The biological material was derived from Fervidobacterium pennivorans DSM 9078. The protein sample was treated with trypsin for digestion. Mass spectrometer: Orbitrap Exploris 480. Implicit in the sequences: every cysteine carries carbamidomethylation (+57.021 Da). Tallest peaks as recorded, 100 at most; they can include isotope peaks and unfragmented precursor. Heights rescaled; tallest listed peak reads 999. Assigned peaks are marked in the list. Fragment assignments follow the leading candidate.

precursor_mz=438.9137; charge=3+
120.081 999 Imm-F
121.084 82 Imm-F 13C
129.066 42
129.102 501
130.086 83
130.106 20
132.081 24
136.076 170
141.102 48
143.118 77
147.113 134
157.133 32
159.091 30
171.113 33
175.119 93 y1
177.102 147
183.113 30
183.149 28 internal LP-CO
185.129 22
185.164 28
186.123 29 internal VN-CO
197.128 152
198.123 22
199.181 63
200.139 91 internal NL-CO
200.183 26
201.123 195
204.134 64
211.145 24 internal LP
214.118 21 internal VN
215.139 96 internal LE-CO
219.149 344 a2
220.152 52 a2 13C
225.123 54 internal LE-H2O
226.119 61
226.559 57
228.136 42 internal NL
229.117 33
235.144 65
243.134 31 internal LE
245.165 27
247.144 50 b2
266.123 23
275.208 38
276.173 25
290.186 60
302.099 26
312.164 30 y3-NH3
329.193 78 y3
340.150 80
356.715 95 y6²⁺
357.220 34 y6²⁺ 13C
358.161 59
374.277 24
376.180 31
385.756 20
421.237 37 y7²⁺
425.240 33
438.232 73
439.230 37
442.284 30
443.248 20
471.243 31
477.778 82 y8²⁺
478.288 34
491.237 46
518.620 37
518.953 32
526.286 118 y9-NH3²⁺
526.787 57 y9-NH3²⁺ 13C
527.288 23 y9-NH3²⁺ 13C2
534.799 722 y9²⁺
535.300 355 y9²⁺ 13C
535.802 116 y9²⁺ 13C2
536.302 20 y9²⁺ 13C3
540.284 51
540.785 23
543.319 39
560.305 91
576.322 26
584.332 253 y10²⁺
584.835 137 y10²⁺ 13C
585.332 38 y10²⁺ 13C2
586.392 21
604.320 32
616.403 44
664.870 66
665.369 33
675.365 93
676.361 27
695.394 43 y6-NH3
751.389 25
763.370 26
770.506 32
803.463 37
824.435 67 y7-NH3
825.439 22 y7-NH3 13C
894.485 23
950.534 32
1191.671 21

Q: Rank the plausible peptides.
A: FVNLENRLPGR
Reliability: 99%

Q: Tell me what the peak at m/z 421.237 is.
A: m/z 421.237 is identified as y7²⁺, representing the last 7 residues (ENRLPGR), charge 2+.

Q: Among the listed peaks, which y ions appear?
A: y1, y3, y6, y7, y8, y9 and y10.

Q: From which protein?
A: Thioredoxin reductase (Ferpe_0971, H9UC38), residues 148 to 158.